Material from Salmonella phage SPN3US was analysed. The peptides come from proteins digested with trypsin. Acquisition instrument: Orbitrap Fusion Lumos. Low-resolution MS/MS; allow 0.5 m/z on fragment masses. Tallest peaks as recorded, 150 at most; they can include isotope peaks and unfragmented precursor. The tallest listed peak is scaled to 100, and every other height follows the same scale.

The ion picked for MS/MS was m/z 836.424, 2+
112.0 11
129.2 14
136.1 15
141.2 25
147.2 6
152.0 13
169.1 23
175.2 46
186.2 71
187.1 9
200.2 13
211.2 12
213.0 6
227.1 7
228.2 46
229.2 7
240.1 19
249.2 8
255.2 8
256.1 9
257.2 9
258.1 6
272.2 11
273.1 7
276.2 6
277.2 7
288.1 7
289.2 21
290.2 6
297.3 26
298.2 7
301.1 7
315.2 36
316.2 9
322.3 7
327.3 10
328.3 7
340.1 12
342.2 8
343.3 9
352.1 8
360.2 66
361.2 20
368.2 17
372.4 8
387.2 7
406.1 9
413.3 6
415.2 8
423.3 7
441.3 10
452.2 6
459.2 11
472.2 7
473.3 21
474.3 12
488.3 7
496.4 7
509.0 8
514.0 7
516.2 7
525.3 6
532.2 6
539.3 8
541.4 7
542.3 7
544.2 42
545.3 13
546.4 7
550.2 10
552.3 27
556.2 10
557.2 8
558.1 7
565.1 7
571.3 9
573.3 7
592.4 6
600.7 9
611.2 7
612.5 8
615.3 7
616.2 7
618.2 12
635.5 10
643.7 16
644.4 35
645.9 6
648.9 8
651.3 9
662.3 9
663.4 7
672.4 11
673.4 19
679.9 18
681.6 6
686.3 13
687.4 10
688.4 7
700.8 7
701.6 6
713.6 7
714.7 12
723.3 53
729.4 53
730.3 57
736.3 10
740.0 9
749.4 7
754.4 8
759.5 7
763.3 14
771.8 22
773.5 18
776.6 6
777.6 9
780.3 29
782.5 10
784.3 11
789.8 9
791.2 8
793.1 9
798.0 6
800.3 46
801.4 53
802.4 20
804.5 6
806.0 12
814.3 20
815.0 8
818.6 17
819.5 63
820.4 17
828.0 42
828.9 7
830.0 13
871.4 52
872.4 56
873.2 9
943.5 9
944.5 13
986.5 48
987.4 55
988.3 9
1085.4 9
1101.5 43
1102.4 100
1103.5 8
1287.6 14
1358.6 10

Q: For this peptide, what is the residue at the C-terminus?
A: Arginine (R).

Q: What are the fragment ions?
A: 175.2 y1; 200.2 a2; 211.2 b2-NH3; 228.2 b2; 289.2 y2; 315.2 b3; 342.2 y3-H2O; 360.2 y3; 361.2 y3 M+1; 368.2 b4-H2O; 473.3 y4; 544.2 y5; 545.3 y5 M+1; 571.3 b5; 672.4 y6; 686.3 b6; 723.3 y14^2; 729.4 y7; 784.3 b7-NH3; 800.3 y8; 801.4 b7; 802.4 b7 M+1; 871.4 y9; 872.4 b8; 873.2 b8 M+1; 943.5 b9; 986.5 y10; 1101.5 y11

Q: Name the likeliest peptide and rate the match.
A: {"INSAK[+57.0215]DDAAGQAIANR": "fairly high"}

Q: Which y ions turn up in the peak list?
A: y1, y2, y3, y4, y5, y6, y7, y8, y9, y10, y11 and y14.

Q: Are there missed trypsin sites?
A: Zero.

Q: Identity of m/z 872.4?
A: Peak m/z 872.4 -> b8: the first 8 residues (INSAKDDA), charge 1+.

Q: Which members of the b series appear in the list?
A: b2, b3, b5, b6, b7, b8 and b9.